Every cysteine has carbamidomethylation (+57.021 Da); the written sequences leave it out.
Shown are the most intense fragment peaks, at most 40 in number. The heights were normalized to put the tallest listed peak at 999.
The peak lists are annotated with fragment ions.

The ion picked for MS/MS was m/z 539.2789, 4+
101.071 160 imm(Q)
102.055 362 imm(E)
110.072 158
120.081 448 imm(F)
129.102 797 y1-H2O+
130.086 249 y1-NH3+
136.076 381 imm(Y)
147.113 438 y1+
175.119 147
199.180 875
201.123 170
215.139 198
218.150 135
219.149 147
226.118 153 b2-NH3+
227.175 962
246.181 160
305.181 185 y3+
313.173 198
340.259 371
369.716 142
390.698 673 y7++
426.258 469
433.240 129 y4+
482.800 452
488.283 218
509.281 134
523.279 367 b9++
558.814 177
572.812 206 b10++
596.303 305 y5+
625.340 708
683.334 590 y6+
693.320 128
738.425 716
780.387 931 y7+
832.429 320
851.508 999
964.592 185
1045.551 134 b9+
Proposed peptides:
* NKGKPMLEFVETPSYQASK (prob. 99%)
Mods: none
Theoretical neutral mass: 2153.0827 Da
Precursor mass error: +1.8 ppm
Bonds covered: 8 of 18
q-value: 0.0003
From protein: Nebulette (NEBL, O76041)
Location: 346-364
Protein's organism: Homo sapiens

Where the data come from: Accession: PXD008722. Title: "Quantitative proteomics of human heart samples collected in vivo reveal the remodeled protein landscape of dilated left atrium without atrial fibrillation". The sample derives from Homo sapiens. The proteins underwent trypsin digestion. Instrument = Q Exactive; fragmentation = HCD.